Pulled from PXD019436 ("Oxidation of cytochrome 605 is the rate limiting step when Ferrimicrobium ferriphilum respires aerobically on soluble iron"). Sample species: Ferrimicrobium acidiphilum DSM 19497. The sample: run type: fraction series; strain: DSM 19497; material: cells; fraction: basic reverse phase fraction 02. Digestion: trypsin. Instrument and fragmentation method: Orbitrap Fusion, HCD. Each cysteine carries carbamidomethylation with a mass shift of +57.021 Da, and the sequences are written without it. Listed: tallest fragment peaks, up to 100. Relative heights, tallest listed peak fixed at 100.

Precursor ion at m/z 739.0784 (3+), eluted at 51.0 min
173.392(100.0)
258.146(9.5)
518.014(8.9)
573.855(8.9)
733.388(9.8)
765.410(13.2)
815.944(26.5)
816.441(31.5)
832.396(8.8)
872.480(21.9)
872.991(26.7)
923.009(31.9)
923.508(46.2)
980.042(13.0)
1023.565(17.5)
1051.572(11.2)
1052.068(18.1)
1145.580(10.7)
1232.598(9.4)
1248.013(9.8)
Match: LGSLTLTALLSEAEKDEIVGR [probable]
PTMs: none; Chemical formula: C96H167N25O34; From protein: Integration host factor-like helix-two turn-helix domain-containing protein (FEAC_19520, A0A0D8FVS0); Location: 35-55; Observed mass: 2214.213 Da; Residues the ladder does not order: G2-S3, A8-L10, E12-E14, K15-R21
Peak assignments: b3 258.146, prec-NH3+++ 733.388, y14++ 765.410, y15++ 815.944, y7 816.441, y16++ 872.480, y17++ 923.009, y17++ M+1 923.508, y20++ 1051.572, y20++ M+1 1052.068, y10 1145.580, y11 1232.598